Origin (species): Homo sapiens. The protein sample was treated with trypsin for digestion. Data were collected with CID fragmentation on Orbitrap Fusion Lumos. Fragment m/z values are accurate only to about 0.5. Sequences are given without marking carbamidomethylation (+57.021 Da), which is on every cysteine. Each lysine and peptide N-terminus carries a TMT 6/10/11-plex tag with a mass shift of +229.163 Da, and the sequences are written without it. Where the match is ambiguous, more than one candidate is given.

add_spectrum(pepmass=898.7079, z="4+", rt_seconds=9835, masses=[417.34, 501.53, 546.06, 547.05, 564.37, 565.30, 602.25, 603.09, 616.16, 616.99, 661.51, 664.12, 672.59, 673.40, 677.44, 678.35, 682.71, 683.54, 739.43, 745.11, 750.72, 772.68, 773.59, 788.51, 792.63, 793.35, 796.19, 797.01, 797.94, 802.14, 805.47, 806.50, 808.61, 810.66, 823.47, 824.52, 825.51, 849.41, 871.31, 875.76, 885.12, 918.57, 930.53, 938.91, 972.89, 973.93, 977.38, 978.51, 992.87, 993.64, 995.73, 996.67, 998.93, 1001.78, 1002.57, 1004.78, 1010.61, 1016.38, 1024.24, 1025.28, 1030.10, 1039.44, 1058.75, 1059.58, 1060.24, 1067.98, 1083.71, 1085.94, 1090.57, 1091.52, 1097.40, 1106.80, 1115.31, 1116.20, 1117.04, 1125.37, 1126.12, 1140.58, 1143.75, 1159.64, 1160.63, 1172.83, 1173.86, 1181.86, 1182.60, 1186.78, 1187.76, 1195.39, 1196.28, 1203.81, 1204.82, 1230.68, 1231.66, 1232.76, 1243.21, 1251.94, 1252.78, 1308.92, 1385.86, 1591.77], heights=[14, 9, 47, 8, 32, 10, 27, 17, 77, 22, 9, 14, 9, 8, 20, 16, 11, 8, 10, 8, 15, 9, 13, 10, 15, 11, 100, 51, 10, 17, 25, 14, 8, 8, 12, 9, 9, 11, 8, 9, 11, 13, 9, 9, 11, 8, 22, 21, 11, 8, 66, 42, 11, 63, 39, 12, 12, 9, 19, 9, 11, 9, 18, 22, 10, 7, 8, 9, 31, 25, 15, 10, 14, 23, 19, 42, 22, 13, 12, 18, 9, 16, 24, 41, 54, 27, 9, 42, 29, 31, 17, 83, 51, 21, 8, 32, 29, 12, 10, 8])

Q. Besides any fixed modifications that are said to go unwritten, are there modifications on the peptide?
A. No reportable modification.

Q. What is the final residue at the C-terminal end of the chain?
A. Arginine, R.

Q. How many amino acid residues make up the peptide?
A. It contains 30 residues.

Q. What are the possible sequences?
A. AISCMGQIICNLGDNLGSDLPNTLQIFLER
Estimated probability: 99%
Alternatives: none

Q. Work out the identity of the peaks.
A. [(417.34, "y3"), (564.37, "y4"), (677.44, "y5"), (805.47, "y6"), (918.57, "y7"), (1230.68, "y10"), (672.59, "y11^2"), (773.59, "y13^2"), (802.14, "y14^2"), (1001.78, "y18^2"), (1115.31, "y20^2"), (1195.39, "y21^2"), (1251.94, "y22^2"), (661.51, "b4"), (849.41, "b6"), (1090.57, "b8"), (938.91, "b15^2"), (995.73, "b16^2"), (1024.24, "b17^2"), (1067.98, "b18^2"), (1125.37, "b19^2"), (1181.86, "b20^2"), (1116.20, "b19-H2O^2"), (565.30, "y4 isotope"), (806.50, "y6 isotope"), (1091.52, "b8 isotope"), (1231.66, "y10 isotope")]

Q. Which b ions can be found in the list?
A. b4, b6, b8, b15, b16, b17, b18, b19 and b20.

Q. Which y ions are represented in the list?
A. y3, y4, y5, y6, y7, y10, y11, y13, y14, y18, y20, y21 and y22.

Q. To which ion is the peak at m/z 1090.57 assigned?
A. At m/z 1090.57 the ion is b8, which denotes the first 8 residues (AISCMGQI), charge 1+.